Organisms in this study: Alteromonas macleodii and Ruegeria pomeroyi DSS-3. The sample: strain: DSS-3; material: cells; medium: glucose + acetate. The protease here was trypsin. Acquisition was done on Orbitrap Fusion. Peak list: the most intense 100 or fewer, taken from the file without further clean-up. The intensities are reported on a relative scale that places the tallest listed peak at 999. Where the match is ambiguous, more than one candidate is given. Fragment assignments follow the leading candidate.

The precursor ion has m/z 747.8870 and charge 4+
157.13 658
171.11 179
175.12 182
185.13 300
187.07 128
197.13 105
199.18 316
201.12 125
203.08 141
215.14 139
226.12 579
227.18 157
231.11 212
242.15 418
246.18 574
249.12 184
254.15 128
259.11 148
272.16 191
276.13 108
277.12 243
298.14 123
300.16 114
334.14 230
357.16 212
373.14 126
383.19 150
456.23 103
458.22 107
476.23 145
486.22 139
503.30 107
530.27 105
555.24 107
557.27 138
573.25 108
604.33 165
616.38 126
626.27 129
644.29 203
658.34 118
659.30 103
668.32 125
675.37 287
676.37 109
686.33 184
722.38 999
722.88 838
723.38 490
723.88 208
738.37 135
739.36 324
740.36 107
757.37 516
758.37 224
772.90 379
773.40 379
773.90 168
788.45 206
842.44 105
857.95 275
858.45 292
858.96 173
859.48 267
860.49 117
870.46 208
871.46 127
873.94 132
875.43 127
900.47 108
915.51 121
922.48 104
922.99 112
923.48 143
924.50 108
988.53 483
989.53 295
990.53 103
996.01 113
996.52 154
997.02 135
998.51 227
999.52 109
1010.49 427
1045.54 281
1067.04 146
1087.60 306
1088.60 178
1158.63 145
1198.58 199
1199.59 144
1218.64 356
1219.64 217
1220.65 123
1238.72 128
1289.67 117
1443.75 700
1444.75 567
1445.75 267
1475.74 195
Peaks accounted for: 157.13 = a2, 171.11 = internal LG, 185.13 = b2, 187.07 = internal EG, 197.13 = internal LT-H2O, 199.18 = internal LI-CO, 201.12 = internal SL, 215.14 = internal LT, 226.12 = internal PQ, 227.18 = internal LI, 242.15 = b3, 246.18 = y2, 249.12 = internal FE-CO, 254.15 = internal GLT-H2O, 259.11 = internal FE-H2O, 272.16 = internal GLT, 276.13 = internal QF, 277.12 = internal FE, 300.16 = internal EGL, 334.14 = internal FEG, 357.16 = internal PQM, 373.14 = internal GAED, 456.23 = internal PQMV, 458.22 = y4-H2O, 476.23 = y4, 604.33 = y5, 626.27 = b7-H2O, 644.29 = b7, 658.34 = y6-NH3, 675.37 = y6, 676.37 = y6 iso1, 722.38 = y13++, 722.88 = y13++ iso1, 723.38 = y13++ iso2, 723.88 = y13++ iso3, 739.36 = b8-H2O, 740.36 = b8-H2O iso1, 757.37 = b8, 758.37 = b8 iso1, 772.90 = y14++, 773.40 = y14++ iso1, 773.90 = y14++ iso2, 788.45 = y7, 857.95 = y16++, 858.45 = y16++ iso1, 858.96 = y16++ iso2, 859.48 = y8, 870.46 = b9, 871.46 = b9 iso1, 922.48 = y17++, 922.99 = y17++ iso1, 923.48 = y17++ iso2, 988.53 = y9, 989.53 = y9 iso1, 990.53 = y9 iso2, 996.01 = y18++, 996.52 = y18++ iso1, 997.02 = y18++ iso2, 998.51 = b10, 999.52 = b10 iso1, 1087.60 = y10, 1088.60 = y10 iso1, 1218.64 = y11, 1219.64 = y11 iso1, 1220.65 = y11 iso2, 1443.75 = y13, 1444.75 = y13 iso1, 1445.75 = y13 iso2
Interpretation: ALGAEDSLIQFEGLTPQMVEALAKDDVK
P(correct): 99%
Modifications: none; Theoretical neutral mass: 2987.5162 Da; Explained intensity: 79%; Bonds covered: 19 of 27; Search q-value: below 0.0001; Protein match: Transcription termination/antitermination protein NusA (nusA, Q5LWL2); Precursor neutral mass: 2987.519 Da; Residues the ladder does not order: A1-L2, A4-S7, G13-L14, P16-Q17, V27-K28